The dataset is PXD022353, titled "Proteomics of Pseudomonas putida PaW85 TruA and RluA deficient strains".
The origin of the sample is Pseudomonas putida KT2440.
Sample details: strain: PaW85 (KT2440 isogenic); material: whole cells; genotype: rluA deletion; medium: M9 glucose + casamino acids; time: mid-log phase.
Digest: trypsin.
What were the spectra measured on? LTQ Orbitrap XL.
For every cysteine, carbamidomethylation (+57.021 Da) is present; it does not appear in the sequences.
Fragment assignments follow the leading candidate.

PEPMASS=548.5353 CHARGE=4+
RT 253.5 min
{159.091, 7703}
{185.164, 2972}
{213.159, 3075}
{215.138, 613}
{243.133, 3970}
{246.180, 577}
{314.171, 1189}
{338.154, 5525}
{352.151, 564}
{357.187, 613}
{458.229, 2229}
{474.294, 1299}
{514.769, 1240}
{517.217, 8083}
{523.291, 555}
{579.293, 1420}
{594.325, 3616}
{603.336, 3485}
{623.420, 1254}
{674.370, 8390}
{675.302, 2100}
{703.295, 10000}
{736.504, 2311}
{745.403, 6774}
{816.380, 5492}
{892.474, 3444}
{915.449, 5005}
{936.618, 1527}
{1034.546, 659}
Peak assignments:
y2: 246.18
y4: 474.29
y5: 603.34
y6: 674.37
y7: 745.40
y8: 892.47
y10: 1034.55
b3: 357.19
b4: 517.22
b5: 703.30
b5++: 352.15
b6: 816.38
b7: 915.45
b7++: 458.23
b8++: 514.77
b9++: 579.29
a5: 675.30
IV-CO internal: 185.16
IV internal: 213.16
LE-CO internal: 215.14
LE internal: 243.13
LEA internal: 314.17
immonium W: 159.09
Top candidate: RAECWIVLEAAFAAEEVVK
Estimated probability: 99%
Monoisotopic mass: 2190.1143 Da | Matched intensity: 85% | Cleavages seen: 13 of 18 | Measured neutral mass: 2190.112 Da